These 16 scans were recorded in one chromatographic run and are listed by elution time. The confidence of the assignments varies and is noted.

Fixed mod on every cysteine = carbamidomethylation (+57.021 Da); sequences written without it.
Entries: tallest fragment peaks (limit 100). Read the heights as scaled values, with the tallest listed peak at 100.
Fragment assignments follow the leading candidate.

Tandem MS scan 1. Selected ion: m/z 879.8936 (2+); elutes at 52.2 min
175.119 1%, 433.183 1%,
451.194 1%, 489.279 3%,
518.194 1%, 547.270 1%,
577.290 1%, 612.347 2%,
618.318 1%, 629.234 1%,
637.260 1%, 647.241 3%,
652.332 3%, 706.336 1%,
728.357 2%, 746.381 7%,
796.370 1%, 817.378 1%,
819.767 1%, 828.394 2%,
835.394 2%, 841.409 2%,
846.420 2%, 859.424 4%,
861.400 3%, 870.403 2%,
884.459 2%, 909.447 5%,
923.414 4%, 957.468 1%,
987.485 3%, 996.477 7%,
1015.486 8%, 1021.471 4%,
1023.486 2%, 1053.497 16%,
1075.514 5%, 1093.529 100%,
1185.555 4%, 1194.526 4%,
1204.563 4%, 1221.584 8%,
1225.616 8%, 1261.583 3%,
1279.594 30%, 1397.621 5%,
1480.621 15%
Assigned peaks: 175.119 -> y1, 489.279 -> y5, 547.270 -> y11²⁺, 618.318 -> y6, 647.241 -> b8-H2O, 746.381 -> y8, 909.447 -> y9, 996.477 -> y10, 1075.514 -> y11-H2O, 1093.529 -> y11, 1204.563 -> y12-H2O, 1261.583 -> y13-H2O, 1279.594 -> y13
Peptide matches:
1. GGSGGYGEPSYGAEGVGTR isolated at M+1, probability 0.90
PTMs: none
Calculated mass: 1756.7653 Da
Matched intensity: 59%
Protein's organism: Toxoplasma gondii

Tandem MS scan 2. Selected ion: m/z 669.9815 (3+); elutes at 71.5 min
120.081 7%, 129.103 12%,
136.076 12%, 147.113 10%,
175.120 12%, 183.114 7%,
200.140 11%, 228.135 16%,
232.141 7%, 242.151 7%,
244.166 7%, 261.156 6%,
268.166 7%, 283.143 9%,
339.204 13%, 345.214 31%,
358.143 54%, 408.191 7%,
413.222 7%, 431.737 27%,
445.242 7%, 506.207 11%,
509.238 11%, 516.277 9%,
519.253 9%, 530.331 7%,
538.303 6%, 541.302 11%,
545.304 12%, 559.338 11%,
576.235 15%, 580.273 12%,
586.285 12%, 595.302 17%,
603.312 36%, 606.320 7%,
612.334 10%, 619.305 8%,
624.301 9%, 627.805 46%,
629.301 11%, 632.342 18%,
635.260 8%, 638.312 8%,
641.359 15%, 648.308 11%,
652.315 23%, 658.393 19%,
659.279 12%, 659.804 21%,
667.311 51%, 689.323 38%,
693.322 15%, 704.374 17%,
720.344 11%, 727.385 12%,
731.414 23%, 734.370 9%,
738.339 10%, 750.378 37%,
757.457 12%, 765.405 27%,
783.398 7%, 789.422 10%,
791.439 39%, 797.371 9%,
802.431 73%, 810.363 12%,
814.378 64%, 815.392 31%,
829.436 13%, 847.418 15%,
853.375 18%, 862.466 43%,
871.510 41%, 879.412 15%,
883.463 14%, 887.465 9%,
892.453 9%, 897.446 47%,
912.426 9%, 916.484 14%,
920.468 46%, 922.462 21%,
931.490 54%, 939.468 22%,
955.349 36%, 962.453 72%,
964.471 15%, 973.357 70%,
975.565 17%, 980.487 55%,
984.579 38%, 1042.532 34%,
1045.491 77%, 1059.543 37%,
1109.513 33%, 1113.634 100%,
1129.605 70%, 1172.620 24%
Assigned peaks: 129.103 -> y1-H2O, 136.076 -> imm Y, 147.113 -> y1, 345.214 -> y3, 506.207 -> b4-H2O, 559.338 -> y5, 791.439 -> y7, 920.468 -> y8, 955.349 -> b8-H2O, 973.357 -> b8, 1129.605 -> y10-H2O
Peptide matches:
1. EQEHYGDNIEMTTLPTK isolated at M+2, probability 0.65

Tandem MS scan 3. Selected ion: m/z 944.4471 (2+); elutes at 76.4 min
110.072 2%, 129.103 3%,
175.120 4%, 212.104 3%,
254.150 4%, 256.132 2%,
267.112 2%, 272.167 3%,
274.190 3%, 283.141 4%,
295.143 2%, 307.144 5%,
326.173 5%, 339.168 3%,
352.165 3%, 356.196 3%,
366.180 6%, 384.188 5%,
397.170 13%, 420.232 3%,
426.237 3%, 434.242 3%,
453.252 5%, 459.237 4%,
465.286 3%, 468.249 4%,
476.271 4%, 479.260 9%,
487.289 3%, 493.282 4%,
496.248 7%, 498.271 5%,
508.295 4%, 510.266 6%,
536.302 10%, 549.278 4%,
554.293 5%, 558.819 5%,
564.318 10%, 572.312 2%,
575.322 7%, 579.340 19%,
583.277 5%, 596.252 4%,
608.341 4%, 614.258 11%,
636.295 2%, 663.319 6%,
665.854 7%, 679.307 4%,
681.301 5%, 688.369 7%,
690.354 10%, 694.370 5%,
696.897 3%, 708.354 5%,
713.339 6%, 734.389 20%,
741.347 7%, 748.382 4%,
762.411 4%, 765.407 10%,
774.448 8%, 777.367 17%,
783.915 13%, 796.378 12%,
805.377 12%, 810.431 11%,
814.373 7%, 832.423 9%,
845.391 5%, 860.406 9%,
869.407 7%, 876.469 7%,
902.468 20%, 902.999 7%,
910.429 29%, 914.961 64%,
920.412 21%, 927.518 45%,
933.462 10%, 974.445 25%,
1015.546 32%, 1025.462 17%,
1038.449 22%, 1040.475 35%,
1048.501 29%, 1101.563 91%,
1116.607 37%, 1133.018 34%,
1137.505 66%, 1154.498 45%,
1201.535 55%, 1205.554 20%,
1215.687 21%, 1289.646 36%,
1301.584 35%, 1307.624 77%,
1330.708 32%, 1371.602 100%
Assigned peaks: 129.103 -> y1-H2O, 283.141 -> b4-H2O, 307.144 -> y2, 384.188 -> b5-H2O, 420.232 -> y3, 549.278 -> y4, 554.293 -> b7-H2O, 572.312 -> b7, 663.319 -> y5, 777.367 -> y6, 860.406 -> y7-CH4SO, 974.445 -> y8-CH4SO, 1038.449 -> y8, 1307.624 -> y11-CH4SO, 1371.602 -> y11
Peptide matches:
1. AGATTLGIYNM(ox)NNELCK isolated at M+2, probability 0.70

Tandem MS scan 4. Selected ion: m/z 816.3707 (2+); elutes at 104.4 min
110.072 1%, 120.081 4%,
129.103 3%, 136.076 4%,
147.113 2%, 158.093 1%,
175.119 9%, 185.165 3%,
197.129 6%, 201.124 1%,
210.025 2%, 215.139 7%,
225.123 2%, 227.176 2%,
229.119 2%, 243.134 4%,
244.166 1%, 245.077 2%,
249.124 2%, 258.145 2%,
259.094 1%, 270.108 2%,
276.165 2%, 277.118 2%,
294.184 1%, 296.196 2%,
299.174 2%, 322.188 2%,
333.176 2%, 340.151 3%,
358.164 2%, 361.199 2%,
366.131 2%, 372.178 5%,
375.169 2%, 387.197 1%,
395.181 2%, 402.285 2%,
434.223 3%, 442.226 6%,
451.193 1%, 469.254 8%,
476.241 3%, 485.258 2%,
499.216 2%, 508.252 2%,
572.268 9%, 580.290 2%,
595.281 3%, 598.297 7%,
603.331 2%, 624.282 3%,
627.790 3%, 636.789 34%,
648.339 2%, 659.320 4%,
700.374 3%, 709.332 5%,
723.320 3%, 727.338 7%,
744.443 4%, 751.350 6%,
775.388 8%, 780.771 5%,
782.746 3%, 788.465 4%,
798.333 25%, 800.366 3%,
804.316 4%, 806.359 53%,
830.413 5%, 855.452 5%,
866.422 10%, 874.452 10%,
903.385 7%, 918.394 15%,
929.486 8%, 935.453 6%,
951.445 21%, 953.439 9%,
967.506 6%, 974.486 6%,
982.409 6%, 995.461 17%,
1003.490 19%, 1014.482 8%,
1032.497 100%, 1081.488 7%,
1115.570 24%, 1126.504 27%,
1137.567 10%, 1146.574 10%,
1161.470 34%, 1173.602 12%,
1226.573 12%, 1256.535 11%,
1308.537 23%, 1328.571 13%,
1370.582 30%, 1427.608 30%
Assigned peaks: 120.081 -> imm F, 158.093 -> y1-NH3, 175.119 -> y1, 215.139 -> a2, 225.123 -> b2-H2O, 243.134 -> b2, 322.188 -> y2, 340.151 -> b3-H2O, 358.164 -> b3, 442.226 -> y6²⁺, 469.254 -> y3, 572.268 -> y8²⁺, 580.290 -> y4-H2O, 598.297 -> y4, 627.790 -> y9-H2O²⁺, 636.789 -> y9²⁺, 709.332 -> y5-H2O, 727.338 -> y5, 806.359 -> prec-H2O²⁺, 866.422 -> y6-NH3, 903.385 -> b7, 995.461 -> y7-NH3, 1126.504 -> y8-NH3, 1161.470 -> b9, 1308.537 -> b10, 1370.582 -> y10-NH3
Peptide matches:
1. ELDEMEREEFFR isolated at M+2, probability 0.99
PTMs: none
Calculated mass: 1628.7141 Da
Matched intensity: 38%
Protein's organism: Toxoplasma gondii

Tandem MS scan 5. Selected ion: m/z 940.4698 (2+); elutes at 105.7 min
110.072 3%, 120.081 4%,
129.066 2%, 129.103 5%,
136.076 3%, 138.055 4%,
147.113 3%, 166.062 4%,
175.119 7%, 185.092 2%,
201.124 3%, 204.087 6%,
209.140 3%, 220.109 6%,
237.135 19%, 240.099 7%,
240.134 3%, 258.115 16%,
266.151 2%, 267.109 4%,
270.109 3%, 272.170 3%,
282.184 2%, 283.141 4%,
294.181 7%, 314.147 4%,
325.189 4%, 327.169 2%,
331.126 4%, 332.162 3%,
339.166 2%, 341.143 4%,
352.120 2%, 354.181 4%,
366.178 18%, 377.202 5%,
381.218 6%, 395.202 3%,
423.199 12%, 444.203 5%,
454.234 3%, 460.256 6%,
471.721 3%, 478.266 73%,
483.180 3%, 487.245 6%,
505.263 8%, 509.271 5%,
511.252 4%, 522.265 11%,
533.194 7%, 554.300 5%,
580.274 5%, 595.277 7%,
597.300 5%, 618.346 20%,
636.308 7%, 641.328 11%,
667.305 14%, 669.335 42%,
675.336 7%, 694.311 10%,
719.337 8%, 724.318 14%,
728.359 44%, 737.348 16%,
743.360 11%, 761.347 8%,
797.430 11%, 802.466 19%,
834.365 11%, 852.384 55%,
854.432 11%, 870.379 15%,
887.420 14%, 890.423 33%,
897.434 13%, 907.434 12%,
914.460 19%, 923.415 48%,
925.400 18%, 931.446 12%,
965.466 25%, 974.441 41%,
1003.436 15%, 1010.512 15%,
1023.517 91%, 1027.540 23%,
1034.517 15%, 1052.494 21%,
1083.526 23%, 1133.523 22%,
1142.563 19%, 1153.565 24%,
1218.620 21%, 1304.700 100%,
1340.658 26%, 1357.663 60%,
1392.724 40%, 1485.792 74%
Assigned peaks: 110.072 -> imm H, 120.081 -> imm F, 129.103 -> y1-H2O, 136.076 -> imm Y, 147.113 -> y1, 209.140 -> a2, 237.135 -> b2, 294.181 -> y2, 314.147 -> internal-PSF-H2O, 331.126 -> internal-NTD, 332.162 -> internal-PSF, 366.178 -> b3, 381.218 -> y3, 395.202 -> a4, 423.199 -> b4, 460.256 -> y4-H2O, 478.266 -> y4, 505.263 -> y9-H2O²⁺, 522.265 -> b5, 636.308 -> b6, 641.328 -> y5, 719.337 -> b7-H2O, 728.359 -> y6, 737.348 -> b7, 834.365 -> b8-H2O, 852.384 -> b8, 890.423 -> y16²⁺, 897.434 -> y8-NH3, 914.460 -> y8, 931.446 -> prec-NH3²⁺, 965.466 -> b9, 1010.512 -> y9-NH3, 1027.540 -> y9, 1052.494 -> b10, 1142.563 -> y10, 1357.663 -> y12
Peptide matches:
1. VHEGVNTDISVSYPSFK isolated at M+1, probability 0.99
PTMs: none
Calculated mass: 1877.9159 Da
Matched intensity: 39%
Protein's organism: Toxoplasma gondii

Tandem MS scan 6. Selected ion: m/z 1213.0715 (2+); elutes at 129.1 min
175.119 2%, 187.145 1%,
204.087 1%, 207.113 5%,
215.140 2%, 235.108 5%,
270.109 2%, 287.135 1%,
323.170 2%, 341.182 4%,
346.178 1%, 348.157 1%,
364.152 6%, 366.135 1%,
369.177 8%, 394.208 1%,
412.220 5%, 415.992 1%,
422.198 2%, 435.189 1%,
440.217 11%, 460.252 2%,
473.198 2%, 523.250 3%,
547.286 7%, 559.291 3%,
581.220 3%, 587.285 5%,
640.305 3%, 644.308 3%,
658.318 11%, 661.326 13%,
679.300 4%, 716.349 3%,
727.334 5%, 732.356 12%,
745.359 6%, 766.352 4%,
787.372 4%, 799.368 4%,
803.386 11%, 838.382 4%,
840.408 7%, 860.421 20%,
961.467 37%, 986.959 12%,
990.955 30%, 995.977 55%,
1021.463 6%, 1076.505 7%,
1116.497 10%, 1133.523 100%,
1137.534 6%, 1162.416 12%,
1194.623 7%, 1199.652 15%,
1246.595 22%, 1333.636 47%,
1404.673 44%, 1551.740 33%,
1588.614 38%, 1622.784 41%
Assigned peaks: 207.113 -> a2, 235.108 -> b2, 270.109 -> internal-PN(deam)G, 348.157 -> internal-FEA, 364.152 -> b3, 369.177 -> internal-PN(deam)GV, 435.189 -> b4, 440.217 -> internal-PN(deam)GVA, 460.252 -> y4, 547.286 -> y5, 587.285 -> internal-PN(deam)GVAF, 644.308 -> y6-NH3, 658.318 -> y14-H2O²⁺, 661.326 -> y6, 732.356 -> y7, 803.386 -> y8, 860.421 -> y9, 961.467 -> y10, 986.959 -> y21-H2O²⁺, 995.977 -> y21²⁺, 1021.463 -> b10, 1076.505 -> y11, 1116.497 -> y12-NH3, 1133.523 -> y12, 1246.595 -> y13, 1333.636 -> y14, 1404.673 -> y15, 1551.740 -> y16, 1622.784 -> y17
Peptide matches:
1. SFEAPN(deam)GVAFASIGDTGAANSNQAK, probability 0.90
PTMs: deamidation on N6
Calculated mass: 2424.1193 Da
Matched intensity: 74%

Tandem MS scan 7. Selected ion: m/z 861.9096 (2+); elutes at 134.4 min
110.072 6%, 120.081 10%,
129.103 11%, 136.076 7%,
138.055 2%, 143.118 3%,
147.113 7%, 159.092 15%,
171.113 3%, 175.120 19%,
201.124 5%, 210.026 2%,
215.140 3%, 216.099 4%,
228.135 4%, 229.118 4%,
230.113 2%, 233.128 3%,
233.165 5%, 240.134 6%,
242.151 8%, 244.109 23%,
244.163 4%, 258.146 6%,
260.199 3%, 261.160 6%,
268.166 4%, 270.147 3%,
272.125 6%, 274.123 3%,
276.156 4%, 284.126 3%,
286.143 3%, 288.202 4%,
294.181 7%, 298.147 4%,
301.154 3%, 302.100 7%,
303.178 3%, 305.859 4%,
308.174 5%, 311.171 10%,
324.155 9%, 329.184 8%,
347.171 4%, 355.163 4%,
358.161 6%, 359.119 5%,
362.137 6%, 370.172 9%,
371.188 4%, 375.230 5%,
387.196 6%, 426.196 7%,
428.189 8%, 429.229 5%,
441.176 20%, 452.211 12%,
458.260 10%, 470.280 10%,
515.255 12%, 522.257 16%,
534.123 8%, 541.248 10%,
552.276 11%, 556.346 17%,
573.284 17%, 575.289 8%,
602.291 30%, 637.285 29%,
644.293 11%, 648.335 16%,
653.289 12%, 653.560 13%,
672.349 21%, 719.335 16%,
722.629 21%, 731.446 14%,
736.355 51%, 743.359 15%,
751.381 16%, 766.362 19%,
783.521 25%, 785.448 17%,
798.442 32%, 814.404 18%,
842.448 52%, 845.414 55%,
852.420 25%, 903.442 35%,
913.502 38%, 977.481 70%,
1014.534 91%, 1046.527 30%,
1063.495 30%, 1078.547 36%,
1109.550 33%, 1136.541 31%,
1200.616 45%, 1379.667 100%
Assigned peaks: 129.103 -> y1-H2O, 147.113 -> y1, 159.092 -> imm W, 230.113 -> internal-TGA, 242.151 -> internal-GAI, 244.109 -> b2, 258.146 -> y2-H2O, 272.125 -> internal-GVD, 276.156 -> y2, 302.100 -> internal-DGE, 362.137 -> internal-VDM(ox), 375.230 -> y3, 458.260 -> y4-CH4SO, 522.257 -> y4, 637.285 -> y5, 719.335 -> y6-NH3, 736.355 -> y6, 903.442 -> y8-NH3, 913.502 -> y9-CH4SO, 977.481 -> y9, 1078.547 -> y10, 1200.616 -> y12-CH4SO
Peptide matches:
1. WGVDGETGAIVDM(ox)VEK isolated at M+1, probability 0.99
PTMs: oxidation on M13
Calculated mass: 1720.7978 Da
Matched intensity: 29%
Protein's organism: Toxoplasma gondii

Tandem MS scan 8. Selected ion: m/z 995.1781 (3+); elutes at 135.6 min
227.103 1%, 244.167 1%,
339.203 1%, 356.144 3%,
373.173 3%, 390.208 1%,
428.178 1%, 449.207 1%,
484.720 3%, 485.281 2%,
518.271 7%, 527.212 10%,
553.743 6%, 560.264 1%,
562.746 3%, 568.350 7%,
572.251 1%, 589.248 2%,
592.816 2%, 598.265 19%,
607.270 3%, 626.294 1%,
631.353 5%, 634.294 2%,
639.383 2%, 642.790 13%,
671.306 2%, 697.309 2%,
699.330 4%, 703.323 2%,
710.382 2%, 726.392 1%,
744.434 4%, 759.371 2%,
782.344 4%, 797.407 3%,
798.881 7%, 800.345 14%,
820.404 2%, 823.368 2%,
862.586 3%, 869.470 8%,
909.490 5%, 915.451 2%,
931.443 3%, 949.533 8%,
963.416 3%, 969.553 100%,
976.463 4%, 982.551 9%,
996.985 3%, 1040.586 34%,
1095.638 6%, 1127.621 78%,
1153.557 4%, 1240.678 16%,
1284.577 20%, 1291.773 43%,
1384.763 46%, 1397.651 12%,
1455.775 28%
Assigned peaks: 227.103 -> internal-EP, 339.203 -> internal-PQL, 373.173 -> b4, 390.208 -> y3, 428.178 -> internal-PGGSE, 485.281 -> y8²⁺, 518.271 -> y4, 631.353 -> y5, 671.306 -> b8, 744.434 -> y6, 782.344 -> b9-H2O, 800.345 -> b9, 969.553 -> y8, 1040.586 -> y9, 1127.621 -> y10, 1284.577 -> b15, 1384.763 -> y13, 1397.651 -> b16, 1455.775 -> y14
Peptide matches:
1. SPSTPGGSEPASSAALQAGSLSAPQLIQSQR isolated at M+3, probability 0.95
PTMs: none
Calculated mass: 2979.4898 Da
Matched intensity: 62%
Protein's organism: Toxoplasma gondii

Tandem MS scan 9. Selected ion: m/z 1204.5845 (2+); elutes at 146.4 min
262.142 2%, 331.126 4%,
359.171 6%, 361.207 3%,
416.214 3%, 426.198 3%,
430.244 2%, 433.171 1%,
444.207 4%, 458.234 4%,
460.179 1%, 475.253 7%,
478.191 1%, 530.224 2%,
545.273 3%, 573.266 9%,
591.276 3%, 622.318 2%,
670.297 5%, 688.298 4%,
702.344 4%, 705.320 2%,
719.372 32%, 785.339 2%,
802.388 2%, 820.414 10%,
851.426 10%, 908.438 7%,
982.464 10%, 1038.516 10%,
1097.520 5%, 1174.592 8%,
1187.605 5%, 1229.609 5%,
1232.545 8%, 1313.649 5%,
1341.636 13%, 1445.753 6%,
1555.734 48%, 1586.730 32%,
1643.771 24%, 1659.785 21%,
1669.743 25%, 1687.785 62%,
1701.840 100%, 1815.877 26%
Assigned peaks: 262.142 -> y2, 331.126 -> b4, 359.171 -> internal-FNP, 361.207 -> y3, 416.214 -> a5, 426.198 -> b5-H2O, 444.207 -> b5, 475.253 -> y4, 573.266 -> b6-H2O, 591.276 -> b6, 622.318 -> y5, 688.298 -> b7-NH3, 702.344 -> y6-NH3, 705.320 -> b7, 719.372 -> y6, 785.339 -> b8-NH3, 820.414 -> y7, 851.426 -> y16²⁺, 908.438 -> y17²⁺, 1038.516 -> y19²⁺, 1174.592 -> y11, 1232.545 -> b12, 1586.730 -> b16, 1659.785 -> a17, 1687.785 -> b17, 1701.840 -> y16, 1815.877 -> y17
Peptide matches:
1. GSADLFNPCGGRPASVTPFNVDK isolated at M+2, probability 0.99
PTMs: only the fixed ones
Calculated mass: 2405.1434 Da
Matched intensity: 70%

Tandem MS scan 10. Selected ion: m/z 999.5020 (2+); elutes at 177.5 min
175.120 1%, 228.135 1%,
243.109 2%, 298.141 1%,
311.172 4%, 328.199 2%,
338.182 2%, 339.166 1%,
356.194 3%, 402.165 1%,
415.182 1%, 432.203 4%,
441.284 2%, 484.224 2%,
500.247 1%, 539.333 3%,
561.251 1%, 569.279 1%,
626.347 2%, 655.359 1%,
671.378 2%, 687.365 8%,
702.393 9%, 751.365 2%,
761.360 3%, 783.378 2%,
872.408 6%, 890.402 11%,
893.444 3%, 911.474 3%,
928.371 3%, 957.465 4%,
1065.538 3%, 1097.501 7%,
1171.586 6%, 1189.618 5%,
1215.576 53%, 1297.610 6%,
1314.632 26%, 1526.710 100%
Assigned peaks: 175.120 -> y1, 228.135 -> internal-GGL, 243.109 -> b3, 328.199 -> a4, 338.182 -> b4-H2O, 339.166 -> b4-NH3, 356.194 -> b4, 415.182 -> y3-NH3, 432.203 -> y3, 561.251 -> y4, 761.360 -> y6, 872.408 -> y7-H2O, 890.402 -> y7, 1215.576 -> y10, 1297.610 -> y11-NH3, 1314.632 -> y11, 1526.710 -> y13
Peptide matches:
1. QGGLLPDVPLDETVEPCR isolated at M+3, probability 0.99
PTMs: only the fixed ones
Calculated mass: 1993.9779 Da
Matched intensity: 75%
Protein's organism: Toxoplasma gondii

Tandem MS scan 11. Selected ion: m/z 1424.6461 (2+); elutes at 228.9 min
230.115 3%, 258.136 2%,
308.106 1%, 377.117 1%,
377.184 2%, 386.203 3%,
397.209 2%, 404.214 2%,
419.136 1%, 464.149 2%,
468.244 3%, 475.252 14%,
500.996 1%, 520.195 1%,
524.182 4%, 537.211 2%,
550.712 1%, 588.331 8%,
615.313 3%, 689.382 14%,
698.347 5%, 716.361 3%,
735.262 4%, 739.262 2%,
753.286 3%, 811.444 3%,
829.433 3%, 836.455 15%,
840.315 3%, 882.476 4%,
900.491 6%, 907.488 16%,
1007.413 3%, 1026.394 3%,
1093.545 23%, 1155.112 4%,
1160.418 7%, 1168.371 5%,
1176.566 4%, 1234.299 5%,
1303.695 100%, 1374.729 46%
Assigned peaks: 230.115 -> b2, 308.106 -> internal-FC, 377.184 -> b3, 386.203 -> y3-H2O, 397.209 -> internal-PLGE, 404.214 -> y3, 468.244 -> internal-PLGEA, 475.252 -> y4, 520.195 -> b4-NH3, 524.182 -> internal-FCTD, 537.211 -> b4, 588.331 -> y5, 615.313 -> internal-PLGEAF, 689.382 -> y6, 735.262 -> b6-H2O, 753.286 -> b6, 836.455 -> y7, 840.315 -> b7, 907.488 -> y8, 1026.394 -> b8, 1093.545 -> y10, 1303.695 -> y12, 1374.729 -> y13
Peptide matches:
1. TQFCTDSWCSAQAPLGEAFTIAQEK isolated at M+2, probability 0.95
PTMs: only the fixed ones
Calculated mass: 2845.2687 Da
Matched intensity: 82%
Protein's organism: Toxoplasma gondii

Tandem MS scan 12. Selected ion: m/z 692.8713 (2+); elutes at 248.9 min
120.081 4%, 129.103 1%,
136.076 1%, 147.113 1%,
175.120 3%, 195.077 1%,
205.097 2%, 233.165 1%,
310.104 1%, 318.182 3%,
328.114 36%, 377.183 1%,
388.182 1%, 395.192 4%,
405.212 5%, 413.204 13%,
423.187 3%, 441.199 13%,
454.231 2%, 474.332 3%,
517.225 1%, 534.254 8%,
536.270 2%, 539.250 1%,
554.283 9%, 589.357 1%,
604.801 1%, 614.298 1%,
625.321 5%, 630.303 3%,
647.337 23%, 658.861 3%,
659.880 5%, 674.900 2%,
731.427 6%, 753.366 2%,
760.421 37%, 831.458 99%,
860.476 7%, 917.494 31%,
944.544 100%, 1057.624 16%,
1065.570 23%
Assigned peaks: 175.120 -> y1, 195.077 -> b2-H2O, 310.104 -> b3-H2O, 328.114 -> b3, 388.182 -> y3-NH3, 405.212 -> y3, 413.204 -> a4, 423.187 -> b4-H2O, 441.199 -> b4, 517.225 -> y4-NH3, 534.254 -> y4, 536.270 -> b5-H2O, 554.283 -> b5, 625.321 -> b6, 647.337 -> y5, 760.421 -> y6, 831.458 -> y7, 944.544 -> y8, 1057.624 -> y9
Peptide matches:
1. (+26)-EGDILALLETER, probability 0.90
PTMs: an acetaldehyde adduct on the N-terminus
Calculated mass: 1383.7246 Da
Matched intensity: 77%

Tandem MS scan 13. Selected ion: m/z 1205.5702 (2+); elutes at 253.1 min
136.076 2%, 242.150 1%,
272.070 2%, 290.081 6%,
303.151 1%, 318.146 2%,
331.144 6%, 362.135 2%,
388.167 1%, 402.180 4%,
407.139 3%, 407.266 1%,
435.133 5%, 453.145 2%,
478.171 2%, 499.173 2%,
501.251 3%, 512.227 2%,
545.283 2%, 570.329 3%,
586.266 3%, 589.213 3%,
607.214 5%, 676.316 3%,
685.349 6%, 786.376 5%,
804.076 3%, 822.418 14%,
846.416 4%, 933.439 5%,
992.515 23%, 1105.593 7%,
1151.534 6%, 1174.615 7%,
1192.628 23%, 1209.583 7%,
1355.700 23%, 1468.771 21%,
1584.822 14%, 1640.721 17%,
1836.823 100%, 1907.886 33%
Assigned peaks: 136.076 -> imm Y, 272.070 -> b2-H2O, 290.081 -> b2, 407.266 -> y3, 435.133 -> b3-H2O, 453.145 -> b3, 570.329 -> y4, 607.214 -> b5-H2O, 685.349 -> y5, 822.418 -> y6, 992.515 -> y8, 1105.593 -> y9, 1174.615 -> y10-H2O, 1192.628 -> y10, 1355.700 -> y11, 1468.771 -> y12
Peptide matches:
1. ECYATAEDLYSLGLHDYFLK isolated at M+2, probability 0.99
PTMs: only the fixed ones
Calculated mass: 2407.1042 Da
Matched intensity: 39%
Protein's organism: Toxoplasma gondii

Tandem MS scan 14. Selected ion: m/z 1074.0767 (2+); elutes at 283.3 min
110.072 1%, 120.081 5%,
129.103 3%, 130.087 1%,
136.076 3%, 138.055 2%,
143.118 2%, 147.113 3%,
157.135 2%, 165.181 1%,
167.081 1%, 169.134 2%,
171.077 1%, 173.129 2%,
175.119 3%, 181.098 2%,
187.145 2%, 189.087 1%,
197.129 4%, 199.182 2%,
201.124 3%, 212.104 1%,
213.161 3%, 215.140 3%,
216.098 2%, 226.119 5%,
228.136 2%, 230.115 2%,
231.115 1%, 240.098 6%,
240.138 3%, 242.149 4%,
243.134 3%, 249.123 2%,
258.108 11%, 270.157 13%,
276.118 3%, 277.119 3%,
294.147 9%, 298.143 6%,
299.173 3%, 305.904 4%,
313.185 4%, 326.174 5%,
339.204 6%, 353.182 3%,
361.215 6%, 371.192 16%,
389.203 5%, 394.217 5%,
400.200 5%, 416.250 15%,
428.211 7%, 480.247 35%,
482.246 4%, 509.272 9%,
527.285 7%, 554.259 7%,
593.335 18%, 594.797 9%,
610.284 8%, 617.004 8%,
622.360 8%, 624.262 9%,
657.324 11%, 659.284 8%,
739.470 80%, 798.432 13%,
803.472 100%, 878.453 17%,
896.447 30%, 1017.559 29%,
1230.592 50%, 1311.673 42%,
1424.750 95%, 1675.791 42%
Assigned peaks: 129.103 -> y1-H2O, 130.087 -> y1-NH3, 147.113 -> y1, 171.077 -> b2-H2O, 189.087 -> b2, 258.108 -> b3-H2O, 276.118 -> b3, 277.119 -> y2-NH3, 294.147 -> y2, 326.174 -> internal-DPL, 371.192 -> b4-H2O, 389.203 -> b4, 416.250 -> y4-CH4SO, 480.247 -> y4, 527.285 -> b6-H2O, 593.335 -> y5, 739.470 -> y7-CH4SO, 803.472 -> y7, 1017.559 -> y9, 1311.673 -> y12-CH4SO
Peptide matches:
1. TSSIVGILNDEVDPLISVM(ox)K isolated at M+1, probability 0.90
PTMs: oxidation on M19
Calculated mass: 2145.1239 Da
Matched intensity: 45%
Protein's organism: Toxoplasma gondii

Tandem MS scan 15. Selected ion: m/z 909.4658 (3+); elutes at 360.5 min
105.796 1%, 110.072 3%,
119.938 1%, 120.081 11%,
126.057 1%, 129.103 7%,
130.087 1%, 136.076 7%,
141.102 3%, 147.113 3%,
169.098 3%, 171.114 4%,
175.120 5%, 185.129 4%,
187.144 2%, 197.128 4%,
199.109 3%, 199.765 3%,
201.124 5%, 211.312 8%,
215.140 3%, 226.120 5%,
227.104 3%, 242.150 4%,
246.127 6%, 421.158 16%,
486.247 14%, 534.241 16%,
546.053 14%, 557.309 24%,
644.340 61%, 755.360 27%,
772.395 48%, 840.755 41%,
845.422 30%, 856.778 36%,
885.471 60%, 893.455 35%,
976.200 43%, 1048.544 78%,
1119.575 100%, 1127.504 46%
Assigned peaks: 120.081 -> imm F, 136.076 -> imm Y, 175.120 -> y1, 185.129 -> internal-IA, 199.109 -> internal-PE-CO, 227.104 -> internal-PE, 242.150 -> internal-LQ, 246.127 -> a2, 421.158 -> b3, 534.241 -> b4, 557.309 -> y5, 644.340 -> y6, 755.360 -> y7-NH3, 772.395 -> y7, 885.471 -> y8, 1048.544 -> y9, 1119.575 -> y10
Peptide matches:
1. CLM(ox)LLPEKVEDFIAYLQSPEVGR isolated at M+3, probability 0.90
PTMs: oxidation on M3
Calculated mass: 2722.3710 Da
Matched intensity: 60%
Protein's organism: Toxoplasma gondii

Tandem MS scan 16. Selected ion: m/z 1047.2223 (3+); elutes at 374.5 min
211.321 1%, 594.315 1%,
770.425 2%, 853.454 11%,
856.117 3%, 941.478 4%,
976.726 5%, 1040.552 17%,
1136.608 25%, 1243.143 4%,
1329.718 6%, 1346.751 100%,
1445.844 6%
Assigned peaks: 594.315 -> b10²⁺, 853.454 -> y7, 941.478 -> b8, 1040.552 -> b9, 1136.608 -> y10, 1329.718 -> b12, 1346.751 -> y12, 1445.844 -> y13
Peptide matches:
1. IYHINQTAVFAAFSEVPLPSVPLSSFFR isolated at M+2, probability 0.90
PTMs: none
Calculated mass: 3136.6386 Da
Matched intensity: 92%
Protein's organism: Toxoplasma gondii

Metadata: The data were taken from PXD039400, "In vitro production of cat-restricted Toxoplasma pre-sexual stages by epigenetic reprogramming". The study's record names Homo sapiens and Toxoplasma gondii RH. The study tests whether the transcription factors AP2XII-1 and AP2XI-2 repress merozoite genes in Toxoplasma tachyzoites. Human fibroblasts were infected with an RH strain in which both factors carry auxin-inducible degrons. The cells were treated with indole-3-acetic acid for 24, 32 or 48 h or mock-treated, and whole-proteome changes were measured in three biological replicates per condition. Conditions of this sample: strain: RH AP2XII-1 mAID / AP2XI-2 mAID; material: infected human foreskin fibroblast cells; genotype: AP2XII-1 and AP2XI-2 conditional double knockdown (auxin-inducible degron); treatment: indole-3-acetic acid (AP2 depletion); time: 48 h; medium: DMEM with 10% fetal bovine serum. Enzyme used for proteolysis: trypsin. The spectra were recorded on Q Exactive HF.